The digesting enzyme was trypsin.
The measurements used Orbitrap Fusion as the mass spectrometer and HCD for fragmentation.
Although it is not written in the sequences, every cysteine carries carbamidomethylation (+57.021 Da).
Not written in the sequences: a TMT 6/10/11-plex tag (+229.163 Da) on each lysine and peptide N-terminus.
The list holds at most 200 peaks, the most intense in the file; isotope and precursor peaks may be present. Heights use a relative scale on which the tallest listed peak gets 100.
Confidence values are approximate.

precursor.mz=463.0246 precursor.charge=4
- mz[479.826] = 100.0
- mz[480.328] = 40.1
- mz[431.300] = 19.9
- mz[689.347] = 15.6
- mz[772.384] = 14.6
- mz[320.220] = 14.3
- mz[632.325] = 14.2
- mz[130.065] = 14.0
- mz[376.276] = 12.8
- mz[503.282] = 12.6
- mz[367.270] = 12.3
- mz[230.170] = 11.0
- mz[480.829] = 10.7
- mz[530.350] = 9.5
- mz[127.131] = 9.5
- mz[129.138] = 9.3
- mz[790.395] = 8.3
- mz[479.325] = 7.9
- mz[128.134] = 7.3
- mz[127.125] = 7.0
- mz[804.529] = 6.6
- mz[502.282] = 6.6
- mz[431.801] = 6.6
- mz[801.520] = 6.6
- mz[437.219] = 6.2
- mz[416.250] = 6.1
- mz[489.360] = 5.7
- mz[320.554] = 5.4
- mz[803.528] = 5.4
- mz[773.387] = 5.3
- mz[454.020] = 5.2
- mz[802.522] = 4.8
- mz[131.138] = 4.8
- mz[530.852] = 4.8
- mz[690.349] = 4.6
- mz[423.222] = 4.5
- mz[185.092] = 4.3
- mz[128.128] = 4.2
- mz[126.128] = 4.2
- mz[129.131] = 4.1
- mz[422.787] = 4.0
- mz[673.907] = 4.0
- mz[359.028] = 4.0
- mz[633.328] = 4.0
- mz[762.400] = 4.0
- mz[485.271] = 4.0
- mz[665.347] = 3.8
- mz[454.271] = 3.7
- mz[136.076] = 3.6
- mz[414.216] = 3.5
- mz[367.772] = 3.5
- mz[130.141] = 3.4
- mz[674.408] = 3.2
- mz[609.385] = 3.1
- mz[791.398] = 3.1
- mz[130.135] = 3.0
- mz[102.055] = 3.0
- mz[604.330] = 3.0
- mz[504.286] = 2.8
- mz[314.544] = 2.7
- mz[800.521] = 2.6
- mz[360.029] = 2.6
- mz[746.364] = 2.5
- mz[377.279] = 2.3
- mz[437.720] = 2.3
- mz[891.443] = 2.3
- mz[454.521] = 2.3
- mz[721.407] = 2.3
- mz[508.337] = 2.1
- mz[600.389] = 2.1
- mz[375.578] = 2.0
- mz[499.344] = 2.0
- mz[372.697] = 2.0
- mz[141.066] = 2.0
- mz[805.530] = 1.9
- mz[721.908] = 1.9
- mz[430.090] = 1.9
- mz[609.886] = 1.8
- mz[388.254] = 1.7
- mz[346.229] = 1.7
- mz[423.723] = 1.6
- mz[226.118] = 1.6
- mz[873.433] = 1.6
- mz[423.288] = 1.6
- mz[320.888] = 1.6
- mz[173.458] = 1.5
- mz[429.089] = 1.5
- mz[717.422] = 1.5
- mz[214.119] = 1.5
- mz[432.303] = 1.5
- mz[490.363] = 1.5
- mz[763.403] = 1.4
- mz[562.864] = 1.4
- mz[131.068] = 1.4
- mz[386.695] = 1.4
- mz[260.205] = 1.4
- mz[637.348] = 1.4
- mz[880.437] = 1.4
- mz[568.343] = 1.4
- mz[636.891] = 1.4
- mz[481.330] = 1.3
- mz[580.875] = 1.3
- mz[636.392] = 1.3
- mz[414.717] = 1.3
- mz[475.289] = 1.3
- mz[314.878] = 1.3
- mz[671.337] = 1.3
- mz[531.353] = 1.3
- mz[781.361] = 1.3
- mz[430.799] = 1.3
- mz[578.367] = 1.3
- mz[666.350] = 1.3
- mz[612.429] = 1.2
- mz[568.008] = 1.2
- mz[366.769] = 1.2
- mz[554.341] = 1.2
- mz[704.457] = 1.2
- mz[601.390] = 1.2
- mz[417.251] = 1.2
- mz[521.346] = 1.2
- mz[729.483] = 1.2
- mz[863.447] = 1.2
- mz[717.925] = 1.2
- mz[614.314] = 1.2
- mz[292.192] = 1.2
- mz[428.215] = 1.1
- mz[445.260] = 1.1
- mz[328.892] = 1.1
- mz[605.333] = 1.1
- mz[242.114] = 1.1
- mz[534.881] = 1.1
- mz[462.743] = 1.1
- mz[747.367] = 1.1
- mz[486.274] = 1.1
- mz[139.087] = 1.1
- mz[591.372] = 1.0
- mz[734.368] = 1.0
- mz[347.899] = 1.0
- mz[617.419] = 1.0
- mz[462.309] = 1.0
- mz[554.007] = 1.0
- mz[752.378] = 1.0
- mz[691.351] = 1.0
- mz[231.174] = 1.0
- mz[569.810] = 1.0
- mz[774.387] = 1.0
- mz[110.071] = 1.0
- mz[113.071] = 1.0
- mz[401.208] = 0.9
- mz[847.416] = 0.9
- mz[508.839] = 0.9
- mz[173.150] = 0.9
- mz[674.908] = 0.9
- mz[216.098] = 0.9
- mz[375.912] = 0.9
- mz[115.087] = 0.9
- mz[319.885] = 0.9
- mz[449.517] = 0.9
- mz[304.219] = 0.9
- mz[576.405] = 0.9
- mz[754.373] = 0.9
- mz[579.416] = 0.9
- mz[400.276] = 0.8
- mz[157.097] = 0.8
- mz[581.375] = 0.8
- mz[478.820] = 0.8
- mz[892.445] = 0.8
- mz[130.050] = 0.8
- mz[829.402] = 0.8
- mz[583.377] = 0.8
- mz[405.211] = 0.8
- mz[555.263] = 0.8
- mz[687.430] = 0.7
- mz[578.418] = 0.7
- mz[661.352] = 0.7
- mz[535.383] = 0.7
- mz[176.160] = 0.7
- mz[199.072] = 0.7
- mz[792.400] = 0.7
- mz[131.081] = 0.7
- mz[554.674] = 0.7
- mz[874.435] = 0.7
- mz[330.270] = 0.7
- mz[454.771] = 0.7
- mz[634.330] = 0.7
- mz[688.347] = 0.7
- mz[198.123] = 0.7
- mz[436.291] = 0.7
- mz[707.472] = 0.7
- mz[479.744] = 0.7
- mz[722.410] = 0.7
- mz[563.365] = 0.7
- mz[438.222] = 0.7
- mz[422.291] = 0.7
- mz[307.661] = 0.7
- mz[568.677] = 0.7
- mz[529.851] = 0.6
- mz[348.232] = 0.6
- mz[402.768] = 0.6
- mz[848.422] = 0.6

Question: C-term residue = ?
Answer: Lysine, written K.

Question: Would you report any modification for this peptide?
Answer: No modification to report.

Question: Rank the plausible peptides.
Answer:
- WSEGTTPQKK	99%

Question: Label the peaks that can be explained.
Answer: 376.276 y1, 367.270 y2++, 431.300 y3++, 479.826 y4++, 320.220 y4+++, 530.350 y5++, 580.875 y6++, 609.385 y7++, 673.907 y8++, 717.422 y9++, 416.250 b1, 503.282 b2, 632.325 b3, 689.347 b4, 790.395 b5, 891.443 b6, 422.787 y3-NH3++, 521.346 y5-H2O++, 485.271 b2-H2O, 614.314 b3-H2O, 671.337 b4-H2O, 772.384 b5-H2O, 873.433 b6-H2O, 388.254 a1, 475.289 a2, 604.330 a3, 661.352 a4, 762.400 a5, 863.447 a6, 198.123 int(PQ-CO), 226.118 int(PQ), 428.215 int(TTPQ), 583.377 int(PQK), 102.055 Imm-E, 230.170 intact tag, 126.128 reporter, 127.125 reporter, 127.131 reporter, 128.128 reporter, 128.134 reporter, 129.131 reporter, 129.138 reporter, 130.135 reporter, 130.141 reporter, 131.138 reporter, 231.174 intact tag M+1, 320.554 y4+++ M+1, 320.888 y4+++ M+2, 367.772 y2++ M+1, 377.279 y1 M+1, 417.251 b1 M+1, 423.288 y3-NH3++ M+1, 431.801 y3++ M+1, 432.303 y3++ M+2, 480.328 y4++ M+1, 480.829 y4++ M+2, 481.330 y4++ M+3, 486.274 b2-H2O M+1, 504.286 b2 M+1, 530.852 y5++ M+1, 531.353 y5++ M+2, 581.375 y6++ M+1, 605.333 a3 M+1, 609.886 y7++ M+1, 633.328 b3 M+1, 634.330 b3 M+2, 674.408 y8++ M+1, 674.908 y8++ M+2, 690.349 b4 M+1, 691.351 b4 M+2, 717.925 y9++ M+1, 763.403 a5 M+1, 773.387 b5-H2O M+1, 774.387 b5-H2O M+2, 791.398 b5 M+1, 792.400 b5 M+2, 874.435 b6-H2O M+1, 892.445 b6 M+1

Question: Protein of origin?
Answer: Calcium-binding tyrosine phosphorylation-regulated protein (CABYR, O75952), residues 70 to 79.

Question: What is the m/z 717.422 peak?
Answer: It is y9++ at m/z 717.422: the last 9 residues (SEGTTPQKK), charge 2+.

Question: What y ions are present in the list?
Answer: y1, y2, y3, y4, y5, y6, y7, y8 and y9.

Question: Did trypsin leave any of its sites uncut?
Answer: 1, C-terminal to K9.